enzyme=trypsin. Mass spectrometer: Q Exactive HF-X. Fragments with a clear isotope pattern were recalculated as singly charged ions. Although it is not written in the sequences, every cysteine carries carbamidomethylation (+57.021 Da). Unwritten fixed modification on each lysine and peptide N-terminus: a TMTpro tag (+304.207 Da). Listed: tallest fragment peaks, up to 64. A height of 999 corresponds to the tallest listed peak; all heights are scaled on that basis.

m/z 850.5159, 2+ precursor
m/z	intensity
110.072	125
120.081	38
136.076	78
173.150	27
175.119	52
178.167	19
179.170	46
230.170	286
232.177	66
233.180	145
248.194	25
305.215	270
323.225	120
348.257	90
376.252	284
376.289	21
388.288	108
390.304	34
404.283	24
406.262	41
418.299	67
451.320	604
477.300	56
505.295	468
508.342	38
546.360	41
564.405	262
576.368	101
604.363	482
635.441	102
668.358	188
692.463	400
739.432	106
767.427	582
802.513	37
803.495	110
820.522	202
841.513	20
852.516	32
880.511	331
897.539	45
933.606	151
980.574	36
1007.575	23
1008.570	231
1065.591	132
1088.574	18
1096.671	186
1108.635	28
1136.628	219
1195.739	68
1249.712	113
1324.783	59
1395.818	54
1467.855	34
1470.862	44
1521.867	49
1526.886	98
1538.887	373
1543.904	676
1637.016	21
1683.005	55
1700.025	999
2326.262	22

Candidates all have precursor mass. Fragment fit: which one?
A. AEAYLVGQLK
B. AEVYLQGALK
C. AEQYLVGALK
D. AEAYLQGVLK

B

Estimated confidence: secure, 99%
Fragment ions: 451.32 y1; 564.41 y2; 635.44 y3; 692.46 y4; 820.52 y5; 933.61 y6; 1096.67 y7; 1195.74 y8; 1324.78 y9; 376.25 b1; 505.30 b2; 604.36 b3; 767.43 b4; 880.51 b5; 1008.57 b6; 1065.59 b7; 1136.63 b8; 1249.71 b9; 803.50 y5-NH3; 348.26 a1; 477.30 a2; 576.37 a3; 739.43 a4; 852.52 a5; 980.57 a6; 1108.64 a8; 841.51 prec-H2O++; 1700.03 prec; 136.08 imm Y; 305.22 tag ion